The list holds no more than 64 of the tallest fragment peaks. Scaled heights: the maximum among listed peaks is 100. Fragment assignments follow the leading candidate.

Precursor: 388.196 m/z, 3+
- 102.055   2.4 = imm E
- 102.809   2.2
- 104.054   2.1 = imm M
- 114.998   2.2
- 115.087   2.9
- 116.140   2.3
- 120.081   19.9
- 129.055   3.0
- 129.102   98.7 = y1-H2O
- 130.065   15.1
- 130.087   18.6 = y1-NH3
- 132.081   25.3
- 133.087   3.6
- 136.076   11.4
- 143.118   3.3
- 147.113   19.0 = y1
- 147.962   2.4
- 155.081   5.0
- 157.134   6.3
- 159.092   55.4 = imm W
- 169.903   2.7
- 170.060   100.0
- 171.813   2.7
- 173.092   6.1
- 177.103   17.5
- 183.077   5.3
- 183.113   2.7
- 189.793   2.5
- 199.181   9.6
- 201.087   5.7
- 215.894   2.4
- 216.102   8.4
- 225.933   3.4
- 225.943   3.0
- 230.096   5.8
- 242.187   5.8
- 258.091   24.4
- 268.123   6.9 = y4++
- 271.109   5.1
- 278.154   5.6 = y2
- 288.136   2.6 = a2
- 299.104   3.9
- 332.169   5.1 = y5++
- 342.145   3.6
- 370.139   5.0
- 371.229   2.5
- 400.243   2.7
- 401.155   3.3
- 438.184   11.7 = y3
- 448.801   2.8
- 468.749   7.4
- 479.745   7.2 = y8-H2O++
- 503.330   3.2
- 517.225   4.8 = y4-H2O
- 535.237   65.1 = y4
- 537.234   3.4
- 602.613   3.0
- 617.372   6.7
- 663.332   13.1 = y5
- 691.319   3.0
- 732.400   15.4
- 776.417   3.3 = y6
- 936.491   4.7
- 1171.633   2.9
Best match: WEALKPC[+57.0215]MK
P(correct): 0.99
Molecular formula: C52H83N13O13S2; Monoisotopic mass: 1161.5675 Da; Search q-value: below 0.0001; Observed mass: 1161.566 Da

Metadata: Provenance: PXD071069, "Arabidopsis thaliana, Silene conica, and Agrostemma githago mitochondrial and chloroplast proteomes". Recorded for this sample: organism: Arabidopsis thaliana; strain: Col-0; material: purified chloroplasts from rosette leaves; time: about 9 weeks after sowing; medium: potting mix, short day (10 h light); extract: PreOmics iST lysis, S-trap tryptic digest. Digestion was done with trypsin. The measurements used Q Exactive HF as the mass spectrometer and HCD for fragmentation.